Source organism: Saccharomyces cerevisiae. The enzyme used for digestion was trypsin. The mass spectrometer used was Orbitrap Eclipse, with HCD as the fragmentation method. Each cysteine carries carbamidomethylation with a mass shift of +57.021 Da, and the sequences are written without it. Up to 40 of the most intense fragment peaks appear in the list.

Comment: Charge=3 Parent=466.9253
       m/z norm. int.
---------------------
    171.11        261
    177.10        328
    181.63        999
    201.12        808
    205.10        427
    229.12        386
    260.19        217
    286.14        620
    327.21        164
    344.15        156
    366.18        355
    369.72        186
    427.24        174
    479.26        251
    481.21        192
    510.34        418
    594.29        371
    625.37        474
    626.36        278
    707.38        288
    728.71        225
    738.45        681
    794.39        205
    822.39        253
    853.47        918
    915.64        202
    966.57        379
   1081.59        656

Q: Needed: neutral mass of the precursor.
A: Applying (m/z − 1.00728) × 3 yields 1397.754 Da.

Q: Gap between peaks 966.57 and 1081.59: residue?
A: The residue mass of aspartate (D) is 115.03, which matches the gap of 115.02.

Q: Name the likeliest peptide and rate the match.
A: FGLDLDLDHLLK
Confidence: 99%

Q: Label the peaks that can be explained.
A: 853.47: y7; 201.12: int. LD-CO; 738.45: y6; 1081.59: y9; 286.14: int. GLD; 625.37: y5; 205.10: b2; 510.34: y4; 229.12: int. LD; 966.57: y8; 366.18: int. LDH; 177.10: a2; 626.36: y11^2; 171.11: int. GL; 479.26: int. LDHL; 260.19: y2; 481.21: int. DLDH; 369.72: y6^2; 427.24: y7^2; 344.15: int. DLD

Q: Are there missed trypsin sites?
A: No.

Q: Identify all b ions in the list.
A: b2.